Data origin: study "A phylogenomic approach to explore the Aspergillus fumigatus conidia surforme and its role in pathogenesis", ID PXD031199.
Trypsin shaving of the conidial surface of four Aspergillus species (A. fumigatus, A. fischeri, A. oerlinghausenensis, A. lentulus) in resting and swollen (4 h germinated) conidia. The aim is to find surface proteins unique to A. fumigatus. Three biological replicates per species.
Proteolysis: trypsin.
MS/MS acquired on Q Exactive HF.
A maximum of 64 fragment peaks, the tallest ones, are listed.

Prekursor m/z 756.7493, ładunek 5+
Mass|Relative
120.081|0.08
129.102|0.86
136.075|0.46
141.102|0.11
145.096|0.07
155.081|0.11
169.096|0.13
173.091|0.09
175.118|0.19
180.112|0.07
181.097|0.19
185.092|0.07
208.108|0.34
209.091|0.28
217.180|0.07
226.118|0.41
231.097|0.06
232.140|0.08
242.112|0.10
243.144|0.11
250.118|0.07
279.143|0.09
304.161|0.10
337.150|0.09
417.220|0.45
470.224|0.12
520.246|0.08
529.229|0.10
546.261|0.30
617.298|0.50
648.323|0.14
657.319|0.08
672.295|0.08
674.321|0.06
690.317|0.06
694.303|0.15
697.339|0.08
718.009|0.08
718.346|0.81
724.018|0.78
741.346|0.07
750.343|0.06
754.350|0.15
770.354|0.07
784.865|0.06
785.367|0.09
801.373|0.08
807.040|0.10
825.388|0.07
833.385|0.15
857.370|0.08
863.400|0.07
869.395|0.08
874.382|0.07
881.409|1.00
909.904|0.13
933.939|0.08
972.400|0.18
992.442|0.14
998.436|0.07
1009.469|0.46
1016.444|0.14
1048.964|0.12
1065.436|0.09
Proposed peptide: QPAPGSSSYDKQDYRAEYAPSTENKQYTAEGQGR
Estimated confidence: very likely, 90%
Molecular formula: C160H239N47O60
Intensity explained: 65%
Bond coverage: 13 of 33
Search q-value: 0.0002
Order taken from the database: Q1-P2, A3-D13, Y14-A19, T22-K25, G31-Q32
Fragment assignments: 175.118 y1 +R; 232.140 y2 +G; 417.220 y4 +GQ; 546.261 y5 +E; 617.298 y6 +A; 718.346 y7 +T; 881.409 y8 +Y; 1009.469 y9 +Q; 741.346 y13^2; 784.865 y14^2 +S; 833.385 y15^2 +P; 807.040 y21^3; 226.118 b2 +QP; 529.229 y5-NH3; 863.400 y8-H2O; 992.442 y9-NH3; 208.108 b2-H2O; 209.091 b2-NH3; 279.143 b3-H2O; 520.246 b6-H2O; 857.370 b9-H2O; 972.400 b10-H2O; 672.295 b13-H2O^2; 1048.964 b19-H2O^2; 141.102 internal PA-CO; 145.096 internal TA-CO; 155.081 internal PG; 169.096 internal PA; 173.091 internal TA; 185.092 internal PS; 231.097 internal TE; 242.112 internal PGS; 243.144 internal NK; 657.319 internal PSTENK; 136.075 Y immonium; 785.367 y14^2 isotope